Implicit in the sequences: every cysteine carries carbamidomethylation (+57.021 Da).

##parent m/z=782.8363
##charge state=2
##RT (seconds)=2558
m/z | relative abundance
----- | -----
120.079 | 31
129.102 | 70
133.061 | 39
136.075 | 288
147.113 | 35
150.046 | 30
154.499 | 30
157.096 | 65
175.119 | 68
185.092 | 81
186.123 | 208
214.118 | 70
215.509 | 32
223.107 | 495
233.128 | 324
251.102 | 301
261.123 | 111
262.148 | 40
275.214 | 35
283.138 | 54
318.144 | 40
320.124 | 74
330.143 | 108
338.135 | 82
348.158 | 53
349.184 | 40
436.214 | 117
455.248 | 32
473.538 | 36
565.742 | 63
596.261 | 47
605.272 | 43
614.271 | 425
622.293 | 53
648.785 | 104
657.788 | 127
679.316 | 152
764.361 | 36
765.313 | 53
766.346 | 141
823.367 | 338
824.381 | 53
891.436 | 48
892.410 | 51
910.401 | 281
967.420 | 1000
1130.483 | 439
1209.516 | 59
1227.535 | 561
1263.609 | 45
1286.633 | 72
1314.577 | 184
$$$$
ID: SYSPYGSGSGWSSSR
Certainty: secure
Modifications: none; Theoretical neutral mass: 1563.6590 Da; Precursor mass error: -0.6 ppm; Backbone bonds with an ion: 13 of 14; Protein: Hornerin (HRNR, Q86YZ3); Organism: Homo sapiens; Measured neutral mass: 1563.658 Da; Cleavage: one end was not made by the enzyme; Residues the ladder does not order: S1-Y2
Matched peaks:
* 175.119 = y1
* 262.148 = y2
* 349.184 = y3
* 436.214 = y4
* 622.293 = y5
* 679.316 = y6
* 766.346 = y7
* 823.367 = y8
* 910.401 = y9
* 967.420 = y10
* 1130.483 = y11
* 565.742 = y11^2
* 1227.535 = y12
* 614.271 = y12^2
* 1314.577 = y13
* 657.788 = y13^2
* 251.102 = b2
* 338.135 = b3
* 605.272 = y5-NH3
* 1209.516 = y12-H2O
* 648.785 = y13-H2O^2
* 320.124 = b3-H2O
* 223.107 = a2
* 157.096 = int(SP-CO)
* 185.092 = int(SP)
* 233.128 = int(PY-CO)
* 261.123 = int(PY)
* 318.144 = int(PYG)
* 330.143 = int(YSP-H2O)
* 348.158 = int(YSP)
* 136.075 = imm(Y)

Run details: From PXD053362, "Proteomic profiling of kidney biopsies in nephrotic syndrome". Source species: Homo sapiens. Enzymatic digestion was performed using trypsin. The measurements used Orbitrap Exploris 480 as the mass spectrometer and HCD for fragmentation.